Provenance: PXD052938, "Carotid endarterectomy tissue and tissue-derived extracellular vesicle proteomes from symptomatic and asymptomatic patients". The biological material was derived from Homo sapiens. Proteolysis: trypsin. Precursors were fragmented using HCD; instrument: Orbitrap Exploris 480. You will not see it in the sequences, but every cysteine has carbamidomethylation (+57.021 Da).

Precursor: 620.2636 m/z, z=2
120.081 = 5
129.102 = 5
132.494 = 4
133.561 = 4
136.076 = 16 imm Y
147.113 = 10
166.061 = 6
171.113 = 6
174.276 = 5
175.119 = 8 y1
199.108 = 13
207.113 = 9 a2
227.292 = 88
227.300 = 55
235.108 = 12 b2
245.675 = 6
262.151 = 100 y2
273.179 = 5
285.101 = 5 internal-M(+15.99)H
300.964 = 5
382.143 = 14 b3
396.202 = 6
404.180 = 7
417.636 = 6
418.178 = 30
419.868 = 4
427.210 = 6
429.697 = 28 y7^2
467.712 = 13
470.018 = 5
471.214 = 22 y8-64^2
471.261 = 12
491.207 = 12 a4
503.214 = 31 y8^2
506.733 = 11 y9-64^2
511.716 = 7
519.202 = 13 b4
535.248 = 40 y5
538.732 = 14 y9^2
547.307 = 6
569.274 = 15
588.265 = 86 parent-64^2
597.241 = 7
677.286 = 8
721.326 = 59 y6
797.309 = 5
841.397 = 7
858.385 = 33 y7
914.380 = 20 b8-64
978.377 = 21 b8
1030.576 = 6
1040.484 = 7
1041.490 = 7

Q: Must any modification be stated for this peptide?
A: Yes, this peptide carries oxidation on M3.

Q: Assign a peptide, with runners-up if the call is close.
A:
#1 YAM(+15.99)HWGTDSR: 99%

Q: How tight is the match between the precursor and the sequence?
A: m/z (calc) = 620.2642; error = -1.0 ppm.

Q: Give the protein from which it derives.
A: Guanine nucleotide-binding protein G(I)/G(S)/G(T) subunit beta-2 (GNB2, P62879), residues 59 to 68 (other genes whose proteins hold it: 1).

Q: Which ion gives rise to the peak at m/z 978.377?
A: m/z 978.377 is labelled b8, which refers to the first 8 residues (YAMHWGTD), charge 1+.